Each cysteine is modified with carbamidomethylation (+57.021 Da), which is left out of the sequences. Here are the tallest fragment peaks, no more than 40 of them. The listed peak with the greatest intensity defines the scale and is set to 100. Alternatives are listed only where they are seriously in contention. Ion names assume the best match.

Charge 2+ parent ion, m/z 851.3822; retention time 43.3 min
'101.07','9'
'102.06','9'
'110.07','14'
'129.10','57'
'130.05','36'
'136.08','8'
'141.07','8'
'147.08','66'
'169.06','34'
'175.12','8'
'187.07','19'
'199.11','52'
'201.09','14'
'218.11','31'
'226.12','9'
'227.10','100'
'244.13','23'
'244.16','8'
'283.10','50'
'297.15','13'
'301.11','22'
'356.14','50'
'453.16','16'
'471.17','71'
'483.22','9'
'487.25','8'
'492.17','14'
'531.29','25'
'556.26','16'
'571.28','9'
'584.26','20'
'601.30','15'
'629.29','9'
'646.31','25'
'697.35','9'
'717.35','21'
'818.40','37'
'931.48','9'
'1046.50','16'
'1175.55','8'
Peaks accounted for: imm. Q (101.07); a1 (102.06); y1-NH3 (130.05); y1 (147.08); b2-H2O (169.06); b2 (187.07); internal-PE-CO (199.11); y2-NH3 (201.09); y2 (218.11); internal-PE (227.10); internal-DK (244.13); b3-H2O (283.10); b3 (301.11); internal-PEE (356.14); internal-PEED (471.17); y5 (531.29); internal-PEEDL (584.26); y6-NH3 (629.29); y6 (646.31); y7 (717.35); y8 (818.40); y9 (931.48); y10 (1046.50); y11 (1175.55)
Sequences that fit:
#1 EGNPEEDLTADKANAQ	confident, 99%
PTMs: none
Elemental formula: C68H108N20O31
Error: +0.5 ppm
Share of listed intensity explained: 77%
From protein: Macrophage-capping protein (CAPG, P40121)
Position in protein: 232-247
Protein's organism: Homo sapiens
Neutral mass: 1700.750 Da
Residues whose order the peaks leave open: E1-G2, P4-E5, K12-N14

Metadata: Species of origin: Homo sapiens. Experimental condition: material: peripheral blood mononuclear cells; treatment: untreated control; extract: cytoplasmic proteins; method: LC-MS/MS, Q Exactive. Precursors were fragmented using HCD.